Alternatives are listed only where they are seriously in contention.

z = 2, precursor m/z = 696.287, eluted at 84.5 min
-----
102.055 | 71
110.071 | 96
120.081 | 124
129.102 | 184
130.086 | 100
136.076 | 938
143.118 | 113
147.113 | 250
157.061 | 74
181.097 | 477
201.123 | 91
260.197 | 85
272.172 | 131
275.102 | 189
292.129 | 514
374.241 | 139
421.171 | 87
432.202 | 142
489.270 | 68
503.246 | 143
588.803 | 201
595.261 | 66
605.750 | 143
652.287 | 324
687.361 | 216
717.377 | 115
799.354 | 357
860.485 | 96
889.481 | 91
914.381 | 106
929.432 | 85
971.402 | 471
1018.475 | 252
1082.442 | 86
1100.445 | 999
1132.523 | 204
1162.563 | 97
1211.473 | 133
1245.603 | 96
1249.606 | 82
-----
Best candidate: YQQ[Deamidated]GDFGYC[Carbamidomethyl]PR, almost certain, 99%
Mods: deamidation on Q3 and carbamidomethylation on C9 | From protein: Casein kinase II subunit beta (CSNK2B, P67870) | Protein positions: 101-111 | Order taken from the database: Y1-Q2, P10-R11
Assignments: [(120.081, "imm. F"), (136.076, "imm. Y"), (272.172, "y_2+"), (275.102, "b_2-NH3+"), (292.129, "b_2+"), (421.171, "b_3+"), (432.202, "y_3+"), (595.261, "y_4+"), (605.750, "y_10-H2O++"), (652.287, "y_5+"), (799.354, "y_6+"), (914.381, "y_7+"), (971.402, "y_8+"), (1082.442, "y_9-H2O+"), (1100.445, "y_9+"), (1211.473, "y_10-NH3+")]

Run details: Sample from Homo sapiens. The peptides come from proteins digested with trypsin. Frag. method: HCD.